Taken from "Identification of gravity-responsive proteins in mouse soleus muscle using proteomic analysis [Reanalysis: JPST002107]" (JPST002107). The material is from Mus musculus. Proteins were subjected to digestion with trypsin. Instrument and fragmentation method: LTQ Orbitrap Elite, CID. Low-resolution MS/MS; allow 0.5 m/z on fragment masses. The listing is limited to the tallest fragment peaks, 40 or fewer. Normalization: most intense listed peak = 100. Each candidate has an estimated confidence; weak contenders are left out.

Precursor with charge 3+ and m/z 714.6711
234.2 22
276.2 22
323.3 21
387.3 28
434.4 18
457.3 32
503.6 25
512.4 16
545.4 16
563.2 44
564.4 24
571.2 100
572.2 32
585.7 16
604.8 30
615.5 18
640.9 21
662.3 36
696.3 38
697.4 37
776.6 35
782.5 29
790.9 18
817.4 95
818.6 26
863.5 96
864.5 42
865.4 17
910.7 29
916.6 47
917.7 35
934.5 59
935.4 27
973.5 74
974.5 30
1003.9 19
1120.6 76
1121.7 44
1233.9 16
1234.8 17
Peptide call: SEM(+15.99)KMEIDDLASNVETVSK
Estimated confidence: 50%
Runners-up: SEMKM(+15.99)EIDDLASNVETVSK (prob. 45%)
Source protein: Myosin-2 (Myh2, G3UW82)
Protein positions: 1229-1247
Measured neutral mass: 2140.991 Da
What each peak is, taking the likeliest candidate:
234.2 22 y2
276.2 22 unassigned
323.3 21 unassigned
387.3 28 unassigned
434.4 18 y4
457.3 32 unassigned
503.6 25 unassigned
512.4 16 unassigned
545.4 16 y5-H2O
563.2 44 y5
564.4 24 unassigned
571.2 100 unassigned
572.2 32 unassigned
585.7 16 unassigned
604.8 30 b10^2
615.5 18 unassigned
640.9 21 unassigned
662.3 36 y6
696.3 38 y13^2
697.4 37 unassigned
776.6 35 y7
782.5 29 unassigned
790.9 18 unassigned
817.4 95 unassigned
818.6 26 unassigned
863.5 96 y8
864.5 42 y8 13C
865.4 17 unassigned
910.7 29 unassigned
916.6 47 unassigned
917.7 35 unassigned
934.5 59 y9
935.4 27 y9 13C
973.5 74 unassigned
974.5 30 unassigned
1003.9 19 unassigned
1120.6 76 unassigned
1121.7 44 unassigned
1233.9 16 unassigned
1234.8 17 unassigned